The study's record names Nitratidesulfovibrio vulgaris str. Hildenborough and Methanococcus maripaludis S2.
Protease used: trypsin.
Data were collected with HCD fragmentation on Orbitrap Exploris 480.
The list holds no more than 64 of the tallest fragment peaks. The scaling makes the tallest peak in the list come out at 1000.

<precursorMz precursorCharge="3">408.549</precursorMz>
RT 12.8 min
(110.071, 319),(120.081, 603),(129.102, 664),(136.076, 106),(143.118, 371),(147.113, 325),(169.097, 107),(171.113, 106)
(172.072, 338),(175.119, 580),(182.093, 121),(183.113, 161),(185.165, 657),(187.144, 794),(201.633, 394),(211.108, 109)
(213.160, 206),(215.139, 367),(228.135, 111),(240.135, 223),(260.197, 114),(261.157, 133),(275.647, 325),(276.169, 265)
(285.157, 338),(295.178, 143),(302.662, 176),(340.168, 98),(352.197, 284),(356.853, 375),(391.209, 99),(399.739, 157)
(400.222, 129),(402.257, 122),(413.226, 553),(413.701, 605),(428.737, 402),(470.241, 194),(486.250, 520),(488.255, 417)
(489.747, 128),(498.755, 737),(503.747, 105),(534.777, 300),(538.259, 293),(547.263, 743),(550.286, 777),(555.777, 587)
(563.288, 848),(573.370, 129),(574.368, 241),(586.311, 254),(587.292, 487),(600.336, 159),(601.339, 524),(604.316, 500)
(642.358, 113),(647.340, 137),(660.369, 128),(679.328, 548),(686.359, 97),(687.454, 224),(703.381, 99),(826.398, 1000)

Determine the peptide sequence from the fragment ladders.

The precursor appears at m/z 408.549 with charge 3+; its neutral mass is 1222.625 Da.

y fragments, read from the C-terminus, starting with one water and one proton (19.018):
y1 175.119: +156.101 = R
y2 276.169: +101.050 = T
y3 413.226: +137.057 = H
y4 550.286: +137.060 = H
y5 679.328: +129.042 = E
y6 826.398: +147.070 = F
Intact peptide (MH+) less the final y ion: 397.23 = an open gap

Reading the b ions from the N-terminus, with a proton (1.007) as the start:
b2 228.135: +227.128 = perhaps A + R, or L/I + N, or Q + V (order unknown)
b3 285.157: +57.022 = G

b 285.157 plus y 826.398 differs from the neutral mass plus two protons by 113.08 = L/I

Sequence with mass gaps: <227.128>GLFEHHTR. I and L are not distinguished.

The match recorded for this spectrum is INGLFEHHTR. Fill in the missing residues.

227.128: IN, 227.127 by calculation
Total: 1222.621 Da calculated, 1222.625 Da from the precursor.

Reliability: confident
Fragment assignments: H immonium (110.07) | F immonium (120.08) | internal GL-CO (143.12) | internal GL (171.11) | internal NG (172.07) | y1 (175.12) | b2-NH3 (211.11) | b2 (228.14) | y4^2 (275.65) | y2 (276.17) | b3 (285.16) | y5^2 (340.17) | y3 (413.23) | y6^2 (413.70) | y7^2 (470.24) | y8-H2O^2 (489.75) | y8^2 (498.76) | y9-NH3^2 (547.26) | y4 (550.29) | y9^2 (555.78) | y5 (679.33) | y6 (826.40)